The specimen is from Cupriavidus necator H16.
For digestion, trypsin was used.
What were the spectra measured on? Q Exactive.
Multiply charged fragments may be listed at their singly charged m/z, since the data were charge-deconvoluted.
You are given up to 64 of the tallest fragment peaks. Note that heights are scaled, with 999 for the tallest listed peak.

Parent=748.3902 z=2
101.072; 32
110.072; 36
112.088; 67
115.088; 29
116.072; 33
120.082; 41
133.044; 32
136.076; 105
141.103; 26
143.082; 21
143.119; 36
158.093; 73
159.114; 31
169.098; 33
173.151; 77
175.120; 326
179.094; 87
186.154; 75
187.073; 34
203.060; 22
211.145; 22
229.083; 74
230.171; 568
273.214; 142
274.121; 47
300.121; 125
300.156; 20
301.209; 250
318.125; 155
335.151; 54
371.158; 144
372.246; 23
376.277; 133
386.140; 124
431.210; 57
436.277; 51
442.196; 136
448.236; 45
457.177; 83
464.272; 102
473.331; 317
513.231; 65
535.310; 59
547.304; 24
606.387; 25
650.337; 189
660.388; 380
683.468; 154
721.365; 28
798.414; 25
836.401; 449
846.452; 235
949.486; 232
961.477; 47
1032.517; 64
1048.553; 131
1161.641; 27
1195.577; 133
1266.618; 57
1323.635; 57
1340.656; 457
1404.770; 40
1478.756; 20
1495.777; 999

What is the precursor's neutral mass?
Take the m/z, subtract 1.00728, multiply what remains by 2, and you get 1494.766 Da.

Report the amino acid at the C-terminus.
R = arginine.

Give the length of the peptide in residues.
The peptide is 11 residues long.

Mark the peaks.
175.12 (y1); 335.15 (y2); 448.24 (y3); 547.30 (y4); 660.39 (y5); 846.45 (y7); 961.48 (y8); 1032.52 (y9); 1195.58 (y10); 301.21 (b1); 464.27 (b2); 535.31 (b3); 650.34 (b4); 836.40 (b6); 949.49 (b7); 1048.55 (b8); 1161.64 (b9); 158.09 (y1-NH3); 318.13 (y2-NH3); 431.21 (y3-NH3); 273.21 (a1); 436.28 (a2); 1495.78 (precursor); 187.07 (int(AD)); 274.12 (int(IC[+57.0215])); 300.16 (int(ADL)); 112.09 (immonium R-NH3); 133.04 (immonium C(cam)); 136.08 (immonium Y); 230.17 (tag ion)

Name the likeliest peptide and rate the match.
[+229.1629]-AYADADLVIC[+57.0215]R
Posterior probability: 99%

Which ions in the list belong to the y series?
y1, y2, y3, y4, y5, y7, y8, y9 and y10.

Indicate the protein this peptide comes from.
UDP-N-acetylglucosamine--N-acetylmuramyl-(pentapeptide) pyrophosphoryl-undecaprenol N-acetylglucosamine transferase (murG, Q0K6M4), residues 250 to 260.

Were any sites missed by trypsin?
None were missed.

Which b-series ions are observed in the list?
b1, b2, b3, b4, b6, b7, b8 and b9.